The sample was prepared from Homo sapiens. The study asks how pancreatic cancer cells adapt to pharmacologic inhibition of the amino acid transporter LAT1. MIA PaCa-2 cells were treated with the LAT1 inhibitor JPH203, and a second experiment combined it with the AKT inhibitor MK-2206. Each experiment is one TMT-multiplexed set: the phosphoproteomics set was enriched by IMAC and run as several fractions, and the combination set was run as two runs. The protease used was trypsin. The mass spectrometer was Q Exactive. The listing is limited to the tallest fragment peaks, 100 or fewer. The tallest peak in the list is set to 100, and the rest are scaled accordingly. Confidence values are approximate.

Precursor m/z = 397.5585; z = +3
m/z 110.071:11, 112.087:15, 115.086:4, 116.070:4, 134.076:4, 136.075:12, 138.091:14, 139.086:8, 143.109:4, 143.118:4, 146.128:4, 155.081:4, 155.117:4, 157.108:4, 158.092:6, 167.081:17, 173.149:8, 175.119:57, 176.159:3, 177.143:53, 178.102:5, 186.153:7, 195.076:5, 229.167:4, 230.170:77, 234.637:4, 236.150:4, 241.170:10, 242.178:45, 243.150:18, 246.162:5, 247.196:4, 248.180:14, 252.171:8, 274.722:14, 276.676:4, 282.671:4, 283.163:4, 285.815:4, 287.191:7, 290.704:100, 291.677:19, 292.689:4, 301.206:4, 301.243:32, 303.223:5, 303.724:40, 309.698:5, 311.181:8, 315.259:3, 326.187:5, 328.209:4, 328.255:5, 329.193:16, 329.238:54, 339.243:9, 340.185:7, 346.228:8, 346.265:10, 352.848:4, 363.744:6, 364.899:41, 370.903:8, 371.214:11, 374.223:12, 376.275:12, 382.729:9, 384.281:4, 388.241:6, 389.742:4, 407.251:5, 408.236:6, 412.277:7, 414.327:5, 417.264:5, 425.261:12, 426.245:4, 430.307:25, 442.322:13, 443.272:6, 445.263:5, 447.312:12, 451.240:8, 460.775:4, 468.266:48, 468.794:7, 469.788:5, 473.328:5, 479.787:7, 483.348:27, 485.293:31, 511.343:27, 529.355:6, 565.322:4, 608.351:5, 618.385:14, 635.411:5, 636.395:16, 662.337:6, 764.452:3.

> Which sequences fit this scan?
(tmt)-VLS(ph)PPGRR
Match probability: 0.99

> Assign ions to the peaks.
112.087 immonium R-NH3 | 157.108 y1-H2O | 158.092 y1-NH3 | 175.119 y1 | 230.170 whole tag | 234.637 y4-NH3++ | 243.150 y4++ | 283.163 y5-NH3++ | 291.677 y5++ | 301.243 a1 | 311.181 internal PGR | 326.187 y6-H3PO4++ | 329.238 b1 | 364.899 p-H3PO4+++ | 371.214 y3-NH3 | 382.729 y7-H3PO4++ | 388.241 y3 | 408.236 internal PPGR | 414.327 a2 | 442.322 b2 | 468.266 y4-NH3 | 485.293 y4 | 511.343 b3-H3PO4 | 565.322 y5-NH3 | 764.452 y7-H3PO4

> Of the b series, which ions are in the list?
b1 and b2.

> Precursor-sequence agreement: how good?
Compared with the calculated m/z (397.5585), the error amounts to +0.1 ppm.

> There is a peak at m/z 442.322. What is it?
The peak at m/z 442.322 is assigned to b2, which represents the first 2 residues (VL), charge 1+.

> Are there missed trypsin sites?
1 found, after R7.